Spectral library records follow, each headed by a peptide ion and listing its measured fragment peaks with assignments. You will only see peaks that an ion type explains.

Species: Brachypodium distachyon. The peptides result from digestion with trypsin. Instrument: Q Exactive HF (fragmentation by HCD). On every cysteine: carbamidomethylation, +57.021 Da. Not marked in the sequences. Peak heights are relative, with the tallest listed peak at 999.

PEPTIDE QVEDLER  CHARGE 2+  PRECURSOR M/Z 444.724
(112.087,131) immonium R-NH3
(158.092,171) y1-NH3
(175.119,999) y1
(200.139,400) a2
(210.124,243) b2-H2O
(211.108,268) b2-NH3
(304.162,356) y2
(417.246,587) y3
(435.719,399) parent-H2O++
(454.192,115) b4-H2O
(532.273,601) y4
(643.305,293) y5-H2O
(661.316,911) y5
Probability correct: 0.99

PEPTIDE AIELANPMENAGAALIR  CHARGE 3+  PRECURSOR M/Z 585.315
(157.134,999) a2
(175.119,190) y1
(185.128,565) b2
(186.087,138) int(AN)
(201.106,112) int(PM-CO)
(215.139,141) int(IE-CO)
(229.099,79) int(PM)
(243.134,98) int(IE)
(271.177,73) y2-NH3
(288.203,89) y2
(314.171,277) b3
(358.143,141) int(PME)
(401.287,148) y3
(427.254,77) b4
(472.186,127) int(NPME)
(472.324,207) y4
(498.293,121) b5
(543.362,136) y5
(595.302,61) b6-NH3
(600.384,797) y6
(671.418,198) y7
(785.467,296) y8
(897.480,98) y9-NH3
(914.508,323) y9
(1045.536,63) y10
(1142.588,110) y11
Probability correct: 0.99

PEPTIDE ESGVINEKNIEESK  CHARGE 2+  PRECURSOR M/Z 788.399
(129.102,999) y1-H2O
(130.087,153) y1-NH3
(147.113,265) y1
(199.071,102) b2-H2O
(216.134,136) y2-H2O
(234.145,687) y2
(256.093,167) b3-H2O
(274.103,465) b3
(345.177,640) y3-H2O
(355.161,406) b4-H2O
(363.187,214) y3
(373.172,463) b4
(468.248,114) b5-H2O
(492.232,207) y4
(602.313,180) y10++
(680.361,117) y12++
(719.357,215) y6
(779.393,379) parent-H2O++
(847.450,254) y7
(976.495,219) y8
(1073.512,200) y9-NH3
(1090.538,602) y9
(1203.621,432) y10
Probability correct: 0.99